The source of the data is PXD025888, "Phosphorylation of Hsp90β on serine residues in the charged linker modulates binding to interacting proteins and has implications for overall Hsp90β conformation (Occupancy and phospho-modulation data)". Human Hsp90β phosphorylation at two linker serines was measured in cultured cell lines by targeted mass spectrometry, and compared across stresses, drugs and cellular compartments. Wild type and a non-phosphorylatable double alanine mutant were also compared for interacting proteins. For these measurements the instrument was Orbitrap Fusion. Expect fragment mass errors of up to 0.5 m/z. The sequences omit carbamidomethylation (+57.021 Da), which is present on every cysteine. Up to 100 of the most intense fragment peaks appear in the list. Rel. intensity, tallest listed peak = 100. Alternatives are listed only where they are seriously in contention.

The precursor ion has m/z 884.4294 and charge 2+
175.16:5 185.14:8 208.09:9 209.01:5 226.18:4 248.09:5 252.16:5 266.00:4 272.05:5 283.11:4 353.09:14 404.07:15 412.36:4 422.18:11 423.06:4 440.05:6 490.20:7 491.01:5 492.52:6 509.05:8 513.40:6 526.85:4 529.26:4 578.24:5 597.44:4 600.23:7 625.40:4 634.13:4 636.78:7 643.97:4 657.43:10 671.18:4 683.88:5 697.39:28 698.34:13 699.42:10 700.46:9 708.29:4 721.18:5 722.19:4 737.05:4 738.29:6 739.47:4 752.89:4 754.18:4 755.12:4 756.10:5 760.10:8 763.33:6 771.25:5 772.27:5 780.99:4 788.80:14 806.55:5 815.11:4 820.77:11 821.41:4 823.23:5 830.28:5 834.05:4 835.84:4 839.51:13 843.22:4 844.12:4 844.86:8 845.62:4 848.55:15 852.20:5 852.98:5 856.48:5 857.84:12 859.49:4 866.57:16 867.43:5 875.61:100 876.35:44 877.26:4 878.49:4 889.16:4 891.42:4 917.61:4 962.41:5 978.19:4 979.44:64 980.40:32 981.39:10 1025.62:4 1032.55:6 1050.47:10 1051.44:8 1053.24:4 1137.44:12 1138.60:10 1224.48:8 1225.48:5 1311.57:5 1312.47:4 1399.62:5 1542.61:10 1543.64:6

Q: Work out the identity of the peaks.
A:
m/z 185.14: y1
m/z 412.36: y4
m/z 513.40: y5
m/z 600.23: y6
m/z 697.39: y7
m/z 979.44: y10
m/z 1050.47: y11
m/z 1137.44: y12
m/z 1224.48: y13
m/z 1311.57: y14
m/z 1542.61: y17
m/z 820.77: y18++
m/z 226.18: b2
m/z 283.11: b3
m/z 962.41: y10-NH3
m/z 1032.55: y11-H2O
m/z 208.09: b2-H2O
m/z 266.00: b3-NH3
m/z 353.09: b4-NH3
m/z 440.05: b5-NH3
m/z 771.25: b9-H2O
m/z 875.61: prec-H2O++
m/z 876.35: prec-NH3++
m/z 698.34: y7 M+1
m/z 980.40: y10 M+1
m/z 1138.60: y12 M+1
m/z 1225.48: y13 M+1
m/z 1312.47: y14 M+1
m/z 1543.64: y17 M+1

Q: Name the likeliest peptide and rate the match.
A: QPGSSSSSAPGQPSTGVAR(+10.01)
Chance of being right: 99%